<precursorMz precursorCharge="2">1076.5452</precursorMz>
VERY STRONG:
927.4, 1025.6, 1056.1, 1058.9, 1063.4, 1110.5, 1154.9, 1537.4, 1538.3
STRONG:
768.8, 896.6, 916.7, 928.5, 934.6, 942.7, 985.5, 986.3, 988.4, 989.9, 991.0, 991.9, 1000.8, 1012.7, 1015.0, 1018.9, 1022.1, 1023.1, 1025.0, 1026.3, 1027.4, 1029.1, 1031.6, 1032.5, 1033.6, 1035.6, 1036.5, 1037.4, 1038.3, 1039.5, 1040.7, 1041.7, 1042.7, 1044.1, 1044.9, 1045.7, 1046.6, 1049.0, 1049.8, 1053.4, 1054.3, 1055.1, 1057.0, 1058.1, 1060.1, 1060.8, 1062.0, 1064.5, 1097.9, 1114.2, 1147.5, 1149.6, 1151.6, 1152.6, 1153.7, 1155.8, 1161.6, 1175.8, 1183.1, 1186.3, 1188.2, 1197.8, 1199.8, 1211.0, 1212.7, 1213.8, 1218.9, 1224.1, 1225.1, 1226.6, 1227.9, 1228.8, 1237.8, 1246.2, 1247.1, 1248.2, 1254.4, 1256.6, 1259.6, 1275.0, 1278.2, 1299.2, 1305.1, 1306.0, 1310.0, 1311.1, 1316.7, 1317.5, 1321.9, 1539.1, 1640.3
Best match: HDIFTNDVLYAEVAFELR (0.90)
Modifications: none
Formula: C99H146N24O30
Monoisotopic mass: 2151.0637 Da
Explained intensity: 1%
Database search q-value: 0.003
Neutral mass: 2151.076 Da
Fragment ions:
- y8+, 934.6

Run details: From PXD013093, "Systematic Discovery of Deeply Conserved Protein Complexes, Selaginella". The specimen is from Selaginella moellendorffii. Sample conditions: run type: fraction series; material: green tissue; extract: native protein extract, size exclusion chromatography; fraction: SEC fraction 23. Cleaved with trypsin. Data acquired on Orbitrap Fusion Lumos. Fragment m/z values are accurate only to about 0.5.